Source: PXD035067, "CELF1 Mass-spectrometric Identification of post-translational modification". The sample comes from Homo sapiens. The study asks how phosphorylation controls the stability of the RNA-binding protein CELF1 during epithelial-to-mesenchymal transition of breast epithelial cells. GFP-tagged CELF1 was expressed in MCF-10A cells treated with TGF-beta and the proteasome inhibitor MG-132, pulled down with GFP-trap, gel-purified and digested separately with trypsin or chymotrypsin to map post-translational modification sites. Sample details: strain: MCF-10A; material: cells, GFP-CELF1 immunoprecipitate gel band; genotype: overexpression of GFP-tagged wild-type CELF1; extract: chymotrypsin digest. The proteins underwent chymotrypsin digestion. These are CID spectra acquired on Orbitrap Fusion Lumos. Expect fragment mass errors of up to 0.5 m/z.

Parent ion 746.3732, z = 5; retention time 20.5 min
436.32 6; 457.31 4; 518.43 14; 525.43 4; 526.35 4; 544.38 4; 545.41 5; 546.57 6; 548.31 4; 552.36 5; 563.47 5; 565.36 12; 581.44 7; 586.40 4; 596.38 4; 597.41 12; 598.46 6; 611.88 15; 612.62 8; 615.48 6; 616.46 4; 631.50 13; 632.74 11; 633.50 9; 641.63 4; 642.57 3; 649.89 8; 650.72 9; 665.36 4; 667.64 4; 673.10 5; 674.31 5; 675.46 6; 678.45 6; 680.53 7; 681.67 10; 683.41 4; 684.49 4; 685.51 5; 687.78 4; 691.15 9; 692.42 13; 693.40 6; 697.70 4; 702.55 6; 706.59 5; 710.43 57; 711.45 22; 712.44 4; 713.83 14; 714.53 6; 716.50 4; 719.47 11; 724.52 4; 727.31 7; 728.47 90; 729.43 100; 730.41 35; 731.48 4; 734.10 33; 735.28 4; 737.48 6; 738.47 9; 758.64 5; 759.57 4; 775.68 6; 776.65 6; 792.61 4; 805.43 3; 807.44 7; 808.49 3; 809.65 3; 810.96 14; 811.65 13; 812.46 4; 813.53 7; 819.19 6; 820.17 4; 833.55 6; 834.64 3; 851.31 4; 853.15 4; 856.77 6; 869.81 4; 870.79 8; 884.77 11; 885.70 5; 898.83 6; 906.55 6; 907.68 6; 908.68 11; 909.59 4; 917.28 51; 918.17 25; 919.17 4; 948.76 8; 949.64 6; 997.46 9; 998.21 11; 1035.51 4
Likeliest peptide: HNMKVLPGMHHPIQM[+15.9949]KPADSEKNNAVEDRKLF, 0.45 or HNMKVLPGM[+15.9949]HHPIQMKPADSEKNNAVEDRKLF, 0.30 or HNM[+15.9949]KVLPGMHHPIQMKPADSEKNNAVEDRKLF, 0.25
Source protein: CUGBP Elav-like family member 1 (CELF1, Q92879) | Taxon: Homo sapiens
Ions assigned for the leading candidate: y16^3 = 611.88 | y5 = 678.45 | y6 = 807.44 | y6+i = 808.49 | b14^2 = 810.96 | b15^2 = 884.77 | y7 = 906.55 | y16^2 = 917.28 | b16^2 = 948.76 | b17^2 = 997.46